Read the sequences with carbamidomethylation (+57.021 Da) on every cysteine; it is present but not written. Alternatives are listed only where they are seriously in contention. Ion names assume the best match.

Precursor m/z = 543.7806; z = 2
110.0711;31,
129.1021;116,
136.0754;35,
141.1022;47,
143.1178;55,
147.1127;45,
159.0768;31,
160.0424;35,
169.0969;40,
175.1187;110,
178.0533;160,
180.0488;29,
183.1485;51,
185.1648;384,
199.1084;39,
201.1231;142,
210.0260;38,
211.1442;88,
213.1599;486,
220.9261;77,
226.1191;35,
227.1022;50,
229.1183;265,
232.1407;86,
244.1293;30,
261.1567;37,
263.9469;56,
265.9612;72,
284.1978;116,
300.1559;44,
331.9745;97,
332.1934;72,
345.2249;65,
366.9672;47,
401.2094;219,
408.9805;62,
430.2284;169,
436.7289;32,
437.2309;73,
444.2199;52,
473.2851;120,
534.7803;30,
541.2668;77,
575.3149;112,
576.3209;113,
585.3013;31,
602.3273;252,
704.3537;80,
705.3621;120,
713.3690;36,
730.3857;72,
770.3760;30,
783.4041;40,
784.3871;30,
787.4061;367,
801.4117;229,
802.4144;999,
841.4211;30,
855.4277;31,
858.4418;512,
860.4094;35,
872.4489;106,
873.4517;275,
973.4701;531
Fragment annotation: [(787.4061, "y8"), (858.4418, "y9 +A"), (973.4701, "y10 +D"), (229.1183, "b2 +ID"), (300.1559, "b3 +A"), (585.3013, "b5 +ER"), (784.3871, "b7 +QA"), (855.4277, "b8 +A"), (770.3760, "y8-17"), (841.4211, "y9-17"), (201.1231, "a2"), (534.7803, "precursor-18^2")]
Top candidate: IDAERQAAAAA
Match confidence: almost certain
PTMs: none | Calculated mass: 1085.5465 Da | Share of listed intensity explained: 26% | Bonds covered: 6 of 10 | Specificity: one end was not made by the enzyme | Residues whose order the peaks leave open: E4-R5, Q6-A7

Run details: Sample species: Mus musculus. Protein cleavage by trypsin. Data were collected on Orbitrap Fusion Lumos. Note that fragments of known charge are reported as if singly charged.